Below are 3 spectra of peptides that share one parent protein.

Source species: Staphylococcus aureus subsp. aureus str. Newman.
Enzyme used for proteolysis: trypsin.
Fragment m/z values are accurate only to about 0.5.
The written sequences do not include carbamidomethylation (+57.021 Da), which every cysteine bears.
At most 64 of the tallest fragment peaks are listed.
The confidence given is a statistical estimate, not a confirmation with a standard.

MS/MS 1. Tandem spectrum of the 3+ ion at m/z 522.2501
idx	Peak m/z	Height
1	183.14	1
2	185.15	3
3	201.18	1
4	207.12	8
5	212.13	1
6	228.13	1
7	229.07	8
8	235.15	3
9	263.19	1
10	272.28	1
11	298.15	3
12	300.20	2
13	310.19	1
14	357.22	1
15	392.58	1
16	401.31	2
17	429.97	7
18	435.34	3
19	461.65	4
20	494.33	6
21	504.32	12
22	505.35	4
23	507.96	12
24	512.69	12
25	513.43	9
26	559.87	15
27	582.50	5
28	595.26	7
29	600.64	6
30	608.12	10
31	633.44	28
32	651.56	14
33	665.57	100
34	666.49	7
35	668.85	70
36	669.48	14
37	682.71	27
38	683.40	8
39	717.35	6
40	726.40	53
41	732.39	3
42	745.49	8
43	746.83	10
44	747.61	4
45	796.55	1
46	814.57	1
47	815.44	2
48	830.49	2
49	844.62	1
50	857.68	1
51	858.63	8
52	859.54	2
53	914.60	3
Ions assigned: 668.85: y10 2+ | 726.40: y11 2+ | 633.44: y9 2+ | 559.87: y8 2+ | 229.07: b2 | 858.63: y6 | 429.97: y6 2+ | 494.33: y7 2+ | 717.35: y11-H2O 2+ | 859.54: y6 isotope
Call: IDAFMEHVFYHR
Posterior probability: 0.99

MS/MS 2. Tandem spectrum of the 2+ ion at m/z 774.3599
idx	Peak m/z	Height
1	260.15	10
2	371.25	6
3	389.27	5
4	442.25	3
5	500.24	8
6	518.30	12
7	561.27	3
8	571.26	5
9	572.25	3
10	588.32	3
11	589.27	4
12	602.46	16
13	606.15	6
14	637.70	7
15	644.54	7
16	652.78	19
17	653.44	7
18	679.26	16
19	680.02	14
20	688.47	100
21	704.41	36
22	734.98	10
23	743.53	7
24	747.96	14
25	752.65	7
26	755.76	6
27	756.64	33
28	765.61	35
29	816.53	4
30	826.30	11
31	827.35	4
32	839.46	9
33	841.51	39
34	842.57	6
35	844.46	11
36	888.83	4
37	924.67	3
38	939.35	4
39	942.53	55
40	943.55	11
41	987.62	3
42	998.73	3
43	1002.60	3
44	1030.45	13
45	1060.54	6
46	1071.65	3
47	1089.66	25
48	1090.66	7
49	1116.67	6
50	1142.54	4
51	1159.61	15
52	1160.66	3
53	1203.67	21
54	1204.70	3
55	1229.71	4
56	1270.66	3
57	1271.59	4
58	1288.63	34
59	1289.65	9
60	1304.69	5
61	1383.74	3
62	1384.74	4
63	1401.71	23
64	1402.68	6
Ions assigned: 688.47: y11 2+ | 942.53: y7 | 841.51: y6 | 704.41: y5 | 765.61: prec-H2O 2+ | 1288.63: b11 | 1089.66: y8 | 1401.71: b12 | 1203.67: y9 | 652.78: y10 2+ | 602.46: y9 2+ | 1159.61: b10 | 1030.45: b9 | 518.30: y4 | 844.46: b8 | 826.30: b8-H2O | 943.55: y7 isotope | 260.15: y2 | 1289.65: b11 isotope | 1090.66: y8 isotope | 371.25: y3-H2O | 1402.68: b12 isotope | 842.57: y6 isotope | 389.27: y3 | 1304.69: y10 | 1271.59: b11-NH3 | 1142.54: b10-NH3 | 1384.74: b12-NH3 | 589.27: b6-NH3 | 816.53: a8 | 1204.70: y9 isotope | 442.25: b5-NH3 | 1002.60: a9 | 1071.65: y8-H2O | 924.67: y7-H2O | 588.32: b6-H2O | 1383.74: b12-H2O | 1160.66: b10 isotope | 1270.66: b11-H2O
Call: GDATNFTHWEELK
Posterior probability: 0.99

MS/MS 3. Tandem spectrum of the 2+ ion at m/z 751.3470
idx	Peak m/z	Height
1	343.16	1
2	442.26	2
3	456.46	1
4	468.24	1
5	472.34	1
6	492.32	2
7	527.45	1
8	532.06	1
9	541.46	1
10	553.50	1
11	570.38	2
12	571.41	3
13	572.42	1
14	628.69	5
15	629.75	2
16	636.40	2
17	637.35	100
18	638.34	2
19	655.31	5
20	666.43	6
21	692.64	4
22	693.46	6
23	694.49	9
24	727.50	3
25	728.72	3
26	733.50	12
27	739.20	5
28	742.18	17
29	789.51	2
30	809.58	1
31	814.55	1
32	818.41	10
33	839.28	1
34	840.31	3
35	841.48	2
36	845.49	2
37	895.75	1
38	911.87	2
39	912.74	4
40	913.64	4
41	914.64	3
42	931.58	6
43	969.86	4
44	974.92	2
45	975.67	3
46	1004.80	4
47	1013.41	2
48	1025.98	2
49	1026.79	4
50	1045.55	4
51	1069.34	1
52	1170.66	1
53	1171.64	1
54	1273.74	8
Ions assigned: 637.35: y10 2+ | 742.18: prec-H2O 2+ | 818.41: y6 | 1273.74: y10 | 666.43: b6-H2O | 931.58: y7 | 655.31: y5 | 913.64: y7-H2O | 1045.55: y8 | 571.41: b5 | 572.42: b5 isotope
Call: EVPMNLYYETDK
Posterior probability: 0.99

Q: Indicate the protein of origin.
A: Glucose-6-phosphate 1-dehydrogenase (zwf, A0A0H3KGM7).

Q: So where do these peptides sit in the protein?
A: IDAFMEHVFYHR (76-87), EVPMNLYYETDK (359-370), GDATNFTHWEELK (433-445).

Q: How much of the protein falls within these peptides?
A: Coverage 7% (37/494 residues).